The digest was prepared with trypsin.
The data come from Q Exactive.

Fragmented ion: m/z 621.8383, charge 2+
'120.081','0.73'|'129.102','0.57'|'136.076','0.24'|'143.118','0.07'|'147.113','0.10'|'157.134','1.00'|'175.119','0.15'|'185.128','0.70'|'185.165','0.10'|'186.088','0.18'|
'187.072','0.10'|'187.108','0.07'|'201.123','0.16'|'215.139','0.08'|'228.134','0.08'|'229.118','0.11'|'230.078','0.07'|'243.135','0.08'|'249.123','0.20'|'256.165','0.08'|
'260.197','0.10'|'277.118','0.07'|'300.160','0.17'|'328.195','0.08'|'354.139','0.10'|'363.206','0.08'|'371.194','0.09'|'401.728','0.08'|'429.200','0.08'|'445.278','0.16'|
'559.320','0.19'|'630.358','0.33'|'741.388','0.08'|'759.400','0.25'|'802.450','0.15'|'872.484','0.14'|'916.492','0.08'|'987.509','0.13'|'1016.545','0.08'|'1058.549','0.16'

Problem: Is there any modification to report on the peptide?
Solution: Nope.

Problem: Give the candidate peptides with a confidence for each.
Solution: ALADLEANGQIK
Estimated confidence: very strong, 99%
Next best: none in contention

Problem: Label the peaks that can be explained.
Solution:
- y1, 147.113
- y2, 260.197
- y4, 445.278
- y5, 559.320
- y6, 630.358
- y7, 759.400
- y8, 872.484
- y9, 987.509
- y10, 1058.549
- b2, 185.128
- b3, 256.165
- b4, 371.194
- y1-H2O, 129.102
- y7-H2O, 741.388
- a2, 157.134
- internal AN, 186.088
- internal AD, 187.072
- internal DL-CO, 201.123
- internal LE-CO, 215.139
- internal DL, 229.118
- internal LE, 243.135
- internal ADLE, 429.200

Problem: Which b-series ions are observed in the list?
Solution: b2, b3 and b4.

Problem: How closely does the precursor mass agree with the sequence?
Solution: Theoretical m/z = 621.8381, thus error = +0.4 ppm.

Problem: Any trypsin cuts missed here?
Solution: Count: 0.

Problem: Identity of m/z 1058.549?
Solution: At m/z 1058.549: y10, corresponding to the last 10 residues (ADLEANGQIK), charge 1+.